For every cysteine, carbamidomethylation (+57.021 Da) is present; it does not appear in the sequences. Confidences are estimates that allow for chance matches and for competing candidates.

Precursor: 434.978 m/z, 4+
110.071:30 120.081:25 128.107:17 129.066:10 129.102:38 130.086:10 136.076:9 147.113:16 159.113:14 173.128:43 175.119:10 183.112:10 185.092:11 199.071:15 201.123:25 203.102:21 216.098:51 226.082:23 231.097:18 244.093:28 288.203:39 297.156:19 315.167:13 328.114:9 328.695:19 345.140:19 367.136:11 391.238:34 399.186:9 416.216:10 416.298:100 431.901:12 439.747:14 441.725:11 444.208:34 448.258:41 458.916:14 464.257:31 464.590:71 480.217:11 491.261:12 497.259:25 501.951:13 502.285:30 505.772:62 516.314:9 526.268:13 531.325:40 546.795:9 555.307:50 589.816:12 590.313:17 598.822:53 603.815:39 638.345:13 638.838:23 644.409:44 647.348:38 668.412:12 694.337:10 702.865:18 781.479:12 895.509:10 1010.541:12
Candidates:
* VTNEPSVDNHLDLRK - 0.99
PTMs: none
Theoretical neutral mass: 1735.8853 Da
Explained intensity: 68%
Measured neutral mass: 1735.883 Da
Order taken from the database: V1-T2, L13-R14
Matched peaks:
110.071 30 imm H
120.081 25 ?
128.107 17 ?
129.066 10 ?
129.102 38 y(1)-H2O
130.086 10 y(1)-NH3
136.076 9 ?
147.113 16 y(1)
159.113 14 ?
173.128 43 a(2)
175.119 10 ?
183.112 10 b(2)-H2O
185.092 11 int(PS)
199.071 15 ?
201.123 25 b(2)
203.102 21 ?
216.098 51 int(TN)
226.082 23 int(NE-H2O)
231.097 18 ?
244.093 28 int(NE)
288.203 39 ?
297.156 19 b(3)-H2O
315.167 13 b(3)
328.114 9 ?
328.695 19 ?
345.140 19 int(TNE)
367.136 11 int(DNH)
391.238 34 y(6)^2+
399.186 9 int(PSVD)
416.216 10 a(4)
416.298 100 y(3)
431.901 12 y(11)^3+
439.747 14 y(7)-NH3^2+
441.725 11 ?
444.208 34 b(4)
448.258 41 y(7)^2+
458.916 14 ?
464.257 31 ?
464.590 71 ?
480.217 11 int(DNHL)
491.261 12 ?
497.259 25 y(8)-NH3^2+
501.951 13 ?
502.285 30 ?
505.772 62 y(8)^2+
516.314 9 ?
526.268 13 ?
531.325 40 y(4)
546.795 9 y(9)-NH3^2+
555.307 50 y(9)^2+
589.816 12 y(10)-H2O^2+
590.313 17 y(10)-NH3^2+
598.822 53 y(10)^2+
603.815 39 ?
638.345 13 y(11)-H2O^2+
638.838 23 y(11)-NH3^2+
644.409 44 y(5)
647.348 38 y(11)^2+
668.412 12 ?
694.337 10 ?
702.865 18 y(12)-H2O^2+
781.479 12 ?
895.509 10 y(7)
1010.541 12 y(8)

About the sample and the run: Sample conditions: run type: standard. Fragmentation = HCD. Material: synthetic peptides.